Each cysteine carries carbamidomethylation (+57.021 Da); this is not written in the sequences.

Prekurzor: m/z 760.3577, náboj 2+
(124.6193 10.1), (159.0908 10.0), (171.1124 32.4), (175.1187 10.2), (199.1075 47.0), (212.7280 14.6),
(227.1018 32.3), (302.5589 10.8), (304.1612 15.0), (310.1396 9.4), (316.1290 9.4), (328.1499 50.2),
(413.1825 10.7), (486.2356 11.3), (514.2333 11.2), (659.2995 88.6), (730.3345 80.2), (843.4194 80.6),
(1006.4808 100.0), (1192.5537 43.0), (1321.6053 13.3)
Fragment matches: 175.1187 (y1 +R), 304.1612 (y2 +E), 659.2995 (y5 +PEE), 730.3345 (y6 +A), 843.4194 (y7 +L), 1006.4808 (y8 +Y), 1192.5537 (y9 +W), 1321.6053 (y10 +E), 199.1075 (b2 +TP), 328.1499 (b3 +E), 514.2333 (b4 +W), 310.1396 (b3-H2O), 171.1124 (a2), 486.2356 (a4), 227.1018 (internal PE), 316.1290 (internal EW), 413.1825 (internal PEW), 159.0908 (immonium W)
Possible sequences:
1) TPEWYLAPEEER 0.99
Modifications: none
Chemical formula: C69H98N16O23
Precursor mass error: +1.2 ppm
Bond coverage: 8 of 11
Neutral mass: 1518.701 Da
Stretches of unproven order: T1-P2, P8-E10

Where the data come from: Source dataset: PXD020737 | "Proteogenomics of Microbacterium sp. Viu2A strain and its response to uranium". This sample is of Microbacterium sp. origin. Sample details: strain: Viu2A. The peptides come from proteins digested with trypsin. MS/MS acquired on Q Exactive HF.